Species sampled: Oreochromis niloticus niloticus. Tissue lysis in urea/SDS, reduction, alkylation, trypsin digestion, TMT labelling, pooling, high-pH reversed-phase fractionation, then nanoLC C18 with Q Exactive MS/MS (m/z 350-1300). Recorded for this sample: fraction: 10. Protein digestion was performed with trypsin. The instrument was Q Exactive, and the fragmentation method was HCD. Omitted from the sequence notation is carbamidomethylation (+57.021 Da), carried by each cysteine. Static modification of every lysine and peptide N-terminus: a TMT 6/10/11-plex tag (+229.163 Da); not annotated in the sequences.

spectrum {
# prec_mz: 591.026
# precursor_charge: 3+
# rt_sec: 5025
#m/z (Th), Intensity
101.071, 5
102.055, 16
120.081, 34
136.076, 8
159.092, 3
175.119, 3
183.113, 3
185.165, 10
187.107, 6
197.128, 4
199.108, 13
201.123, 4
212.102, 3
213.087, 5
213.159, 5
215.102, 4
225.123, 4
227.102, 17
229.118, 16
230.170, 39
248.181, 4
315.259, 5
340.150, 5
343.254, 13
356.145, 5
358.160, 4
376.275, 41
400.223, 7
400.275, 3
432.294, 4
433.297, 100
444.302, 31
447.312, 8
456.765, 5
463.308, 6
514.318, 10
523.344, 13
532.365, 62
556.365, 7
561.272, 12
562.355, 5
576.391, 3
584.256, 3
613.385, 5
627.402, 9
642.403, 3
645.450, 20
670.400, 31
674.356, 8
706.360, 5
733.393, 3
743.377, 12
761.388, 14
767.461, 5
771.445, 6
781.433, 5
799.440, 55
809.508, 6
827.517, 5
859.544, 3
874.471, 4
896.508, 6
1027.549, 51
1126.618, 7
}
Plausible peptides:
* ITPEEIDVLVGK (secure)
Mods: only the fixed ones
Bond coverage: 10 of 11
Source protein: Profilin (pfn2, A0A669DVI7)
Residues: 42-53
Neutral mass: 1770.056 Da
Residues whose order the peaks leave open: P3-E4
Labelled peaks: Imm-E = 102.055, int(VL-CO) = 185.165, int(DV-CO) = 187.107, int(TP) = 199.108, int(ID-CO) = 201.123, int(VL) = 213.159, int(DV) = 215.102, int(PE) = 227.102, int(ID) = 229.118, tag ion = 230.170, a1 = 315.259, int(EID-H2O) = 340.150, b1 = 343.254, int(PEE) = 356.145, int(EID) = 358.160, y1 = 376.275, y2 = 433.297, b2 = 444.302, b3-H2O = 523.344, y3 = 532.365, int(PEEID) = 584.256, a4 = 642.403, y4 = 645.450, b4 = 670.400, a5 = 771.445, b5-H2O = 781.433, b5 = 799.440, y6 = 859.544, b7 = 1027.549, b8 = 1126.618